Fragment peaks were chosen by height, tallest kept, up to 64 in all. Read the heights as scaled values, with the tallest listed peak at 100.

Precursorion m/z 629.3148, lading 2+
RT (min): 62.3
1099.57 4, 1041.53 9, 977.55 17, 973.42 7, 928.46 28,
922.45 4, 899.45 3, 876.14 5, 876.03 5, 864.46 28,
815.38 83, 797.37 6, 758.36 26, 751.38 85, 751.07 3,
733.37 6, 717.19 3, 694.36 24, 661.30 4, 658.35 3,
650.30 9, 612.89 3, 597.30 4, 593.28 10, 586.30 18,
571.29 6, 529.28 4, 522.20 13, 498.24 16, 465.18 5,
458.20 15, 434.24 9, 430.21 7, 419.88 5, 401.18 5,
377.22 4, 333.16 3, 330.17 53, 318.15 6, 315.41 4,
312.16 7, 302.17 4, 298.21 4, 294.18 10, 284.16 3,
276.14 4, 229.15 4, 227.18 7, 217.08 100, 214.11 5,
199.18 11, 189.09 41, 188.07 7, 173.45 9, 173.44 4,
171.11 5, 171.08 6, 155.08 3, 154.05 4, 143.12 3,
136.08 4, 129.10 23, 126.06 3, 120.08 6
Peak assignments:
y2 294.18
y4 498.24
y5 661.30
y6 758.36
y7 815.38
y8 928.46
b2 217.08
b3 330.17
y3-CH4SO 377.22
y4-CH4SO 434.24
y5-CH4SO 597.30
y6-CH4SO 694.36
y7-CH4SO 751.38
y8-CH4SO 864.46
y9-CH4SO 977.55
b3-H2O 312.16
a2 189.09
a3 302.17
int LG-CO 143.12
int GP 155.08
int LG 171.11
int LL-CO 199.18
int LL 227.18
int M(+15.99)K 276.14
int GPY 318.15
int GM(+15.99)K 333.16
int PYGM(+15.99) 465.18
int PYGM(+15.99)K 593.28
Imm-F 120.08
Imm-Y 136.08
Plausible peptides:
  SELLGPYGM(+15.99)KF (0.99)
Modifications: oxidation on M9 | Molecular formula: C58H88N12O17S | Precursor mass error: +3.1 ppm | Matched intensity: 73% | Backbone bonds with an ion: 7 of 10 | Source protein: Nck-associated protein 1 (NCKAP1, Q9Y2A7) | Order not fixed by the main ion series: S1-E2, G8-M9, K10-F11

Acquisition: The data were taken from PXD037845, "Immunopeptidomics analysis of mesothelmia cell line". Taxon: Homo sapiens. Digestion: none; peptides measured without protease treatment. These spectra were measured on Orbitrap Fusion.